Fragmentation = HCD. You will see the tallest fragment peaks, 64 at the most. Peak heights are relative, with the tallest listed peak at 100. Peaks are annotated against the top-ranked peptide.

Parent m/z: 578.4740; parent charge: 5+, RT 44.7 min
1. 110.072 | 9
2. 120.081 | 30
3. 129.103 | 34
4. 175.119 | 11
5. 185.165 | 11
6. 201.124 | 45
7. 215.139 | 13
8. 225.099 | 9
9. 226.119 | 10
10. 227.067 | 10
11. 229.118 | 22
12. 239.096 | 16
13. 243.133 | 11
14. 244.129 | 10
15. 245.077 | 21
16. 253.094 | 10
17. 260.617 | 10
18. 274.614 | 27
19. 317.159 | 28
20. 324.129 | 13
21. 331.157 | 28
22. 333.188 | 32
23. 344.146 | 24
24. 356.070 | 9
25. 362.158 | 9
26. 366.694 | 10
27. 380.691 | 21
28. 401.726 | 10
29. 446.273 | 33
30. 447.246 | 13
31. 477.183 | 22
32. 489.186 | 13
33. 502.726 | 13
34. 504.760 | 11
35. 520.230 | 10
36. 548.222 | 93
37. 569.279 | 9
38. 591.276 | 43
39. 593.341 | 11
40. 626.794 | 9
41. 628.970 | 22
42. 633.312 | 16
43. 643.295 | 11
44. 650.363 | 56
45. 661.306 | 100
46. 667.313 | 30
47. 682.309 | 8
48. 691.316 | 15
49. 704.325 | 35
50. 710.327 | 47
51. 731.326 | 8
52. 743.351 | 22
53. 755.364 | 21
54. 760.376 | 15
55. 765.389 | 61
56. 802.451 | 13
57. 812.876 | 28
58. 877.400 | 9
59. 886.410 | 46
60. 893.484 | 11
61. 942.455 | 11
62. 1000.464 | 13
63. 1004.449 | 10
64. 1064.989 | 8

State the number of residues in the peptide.
It contains 25 residues.

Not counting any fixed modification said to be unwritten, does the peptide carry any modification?
Modifications to report: none.

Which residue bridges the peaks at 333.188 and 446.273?
Subtraction gives 113.085, which matches the residue mass of leucine or isoleucine (L/I) (113.084).

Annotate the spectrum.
{"y1 +R": 175.119, "y3 +SA": 333.188, "y4 +I": 446.273, "y5 +F": 593.341, "y6 +G": 650.363, "y7 +D": 765.389, "y8 +K": 893.484, "y8(2+)": 447.246, "y9(2+) +D": 504.760, "y10(2+) +E": 569.279, "y11(2+) +D": 626.794, "y12(2+) +E": 691.316, "y13(2+) +K": 755.364, "y14(2+) +D": 812.876, "y15(2+) +F": 886.410, "y15(3+)": 591.276, "y16(3+) +I": 628.970, "y17(2+) +D": 1000.464, "y17(3+)": 667.313, "y18(2+) +E": 1064.989, "y18(3+)": 710.327, "y19(3+) +V": 743.351, "b2 +SH": 225.099, "b3 +H": 362.158, "b4 +D": 477.183, "b4(2+)": 239.096, "b5 +A": 548.222, "b5(2+)": 274.614, "b6 +L": 661.306, "b6(2+)": 331.157, "b7 +V": 760.376, "b7(2+)": 380.691, "b9 +ED": 1004.449, "b9(2+)": 502.726, "y12-H2O(2+)": 682.309, "y15-H2O(2+)": 877.400, "b3-H2O": 344.146, "b6-H2O": 643.295, "a5": 520.230, "a6": 633.312, "internal IS": 201.124, "internal ED-H2O": 227.067, "internal VE": 229.118, "internal DK": 244.129, "internal ED": 245.077, "internal HD": 253.094, "internal HDA": 324.129, "H immonium": 110.072, "F immonium": 120.081}

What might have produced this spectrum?
SHHDALVEDIFDKEDEDKDGFISAR - confident